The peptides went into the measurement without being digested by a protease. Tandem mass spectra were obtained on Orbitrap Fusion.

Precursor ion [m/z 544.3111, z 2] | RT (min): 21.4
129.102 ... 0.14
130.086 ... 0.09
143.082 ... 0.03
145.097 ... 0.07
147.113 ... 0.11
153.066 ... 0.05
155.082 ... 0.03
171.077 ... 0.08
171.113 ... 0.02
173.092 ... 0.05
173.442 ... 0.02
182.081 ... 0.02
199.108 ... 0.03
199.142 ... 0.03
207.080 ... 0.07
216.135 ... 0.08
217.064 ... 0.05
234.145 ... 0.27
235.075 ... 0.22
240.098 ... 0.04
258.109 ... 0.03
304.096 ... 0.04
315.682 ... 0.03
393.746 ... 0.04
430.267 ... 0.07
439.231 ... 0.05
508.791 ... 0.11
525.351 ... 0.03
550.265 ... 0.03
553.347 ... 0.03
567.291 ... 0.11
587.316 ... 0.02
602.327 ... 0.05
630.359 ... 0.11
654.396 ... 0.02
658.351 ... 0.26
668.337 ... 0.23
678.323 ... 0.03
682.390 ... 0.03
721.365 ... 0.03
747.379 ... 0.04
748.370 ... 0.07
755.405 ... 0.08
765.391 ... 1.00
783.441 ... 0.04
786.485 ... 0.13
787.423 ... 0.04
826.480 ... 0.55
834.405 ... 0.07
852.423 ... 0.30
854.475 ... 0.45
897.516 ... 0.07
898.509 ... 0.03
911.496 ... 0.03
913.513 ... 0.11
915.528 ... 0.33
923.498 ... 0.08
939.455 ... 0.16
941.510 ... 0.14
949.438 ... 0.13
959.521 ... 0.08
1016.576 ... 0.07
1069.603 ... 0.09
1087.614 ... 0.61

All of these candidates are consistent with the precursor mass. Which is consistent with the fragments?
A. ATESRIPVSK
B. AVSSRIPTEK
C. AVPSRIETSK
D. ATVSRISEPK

A
Matched b and y ions stand at 13 for A, 5 for B, 7 for C and 6 for D.

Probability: 0.99
Interpreted peaks: precursor = 1087.614 | a8 = 826.480 | b8 = 854.475 | y8 = 915.528 | y2 = 234.145 | b6 = 658.351 | y1-H2O = 129.102 | b9 = 941.510 | y7 = 786.485 | y1 = 147.113 | y9^2 = 508.791 | a9 = 913.513 | a6 = 630.359 | y1-NH3 = 130.086 | y2-H2O = 216.135 | b7 = 755.405 | b9-H2O = 923.498 | y4 = 430.267 | y8-H2O = 897.516 | a2 = 145.097 | y9 = 1016.576 | b2 = 173.092 | y7^2 = 393.746 | y8-NH3 = 898.509 | b2-H2O = 155.082
Likely interfering peptide: M(ox)SSPTQRTY/2 at m/z 543.75, with y1 = 182.081 | b2 = 235.075 | y3 = 439.231 | y4 = 567.291 | y5 = 668.337 | y6 = 765.391 | y7 = 852.423 | y8 = 939.455